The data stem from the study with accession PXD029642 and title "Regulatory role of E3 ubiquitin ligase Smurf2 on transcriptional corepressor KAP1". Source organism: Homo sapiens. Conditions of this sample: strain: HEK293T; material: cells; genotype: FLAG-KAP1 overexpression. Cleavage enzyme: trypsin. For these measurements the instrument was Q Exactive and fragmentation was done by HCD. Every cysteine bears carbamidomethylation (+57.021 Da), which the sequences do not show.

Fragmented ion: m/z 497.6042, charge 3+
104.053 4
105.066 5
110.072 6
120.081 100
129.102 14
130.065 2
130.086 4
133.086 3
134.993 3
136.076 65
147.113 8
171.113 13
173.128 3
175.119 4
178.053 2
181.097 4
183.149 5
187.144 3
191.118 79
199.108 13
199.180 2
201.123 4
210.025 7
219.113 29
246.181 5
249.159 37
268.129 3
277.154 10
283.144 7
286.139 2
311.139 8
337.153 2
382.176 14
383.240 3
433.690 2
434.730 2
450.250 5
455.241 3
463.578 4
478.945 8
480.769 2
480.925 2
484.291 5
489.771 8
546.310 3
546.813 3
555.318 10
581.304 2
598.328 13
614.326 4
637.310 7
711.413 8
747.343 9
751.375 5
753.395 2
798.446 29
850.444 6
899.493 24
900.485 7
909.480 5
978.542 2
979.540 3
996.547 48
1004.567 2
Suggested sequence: AFYLPTSLNTHVK [very high, 99%]
Mods: none | Precursor error: -1.4 ppm | Cleavages seen: 11 of 12 | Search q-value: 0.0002
Annotation:
immonium H	110.072
immonium F	120.081
y1-18	129.102
y1-17	130.086
immonium Y	136.076
y1	147.113
internal-PT-28	171.113
internal-SL-28	173.128
internal-PT-18	181.097
a2	191.118
internal-PT	199.108
internal-SL	201.123
b2	219.113
y2	246.181
internal-YL-28	249.159
internal-PTS-18	268.129
internal-YL	277.154
internal-FY-28	283.144
internal-PTS	286.139
internal-FY	311.139
b3	382.176
y3	383.240
y8(2+)	450.250
y4	484.291
y9-18(2+)	489.771
y10-18(2+)	546.310
y10-18(2+) iso1	546.813
y10(2+)	555.318
y5-17	581.304
y5	598.328
y6	711.413
y7	798.446
y8	899.493
y9-18	978.542
y9	996.547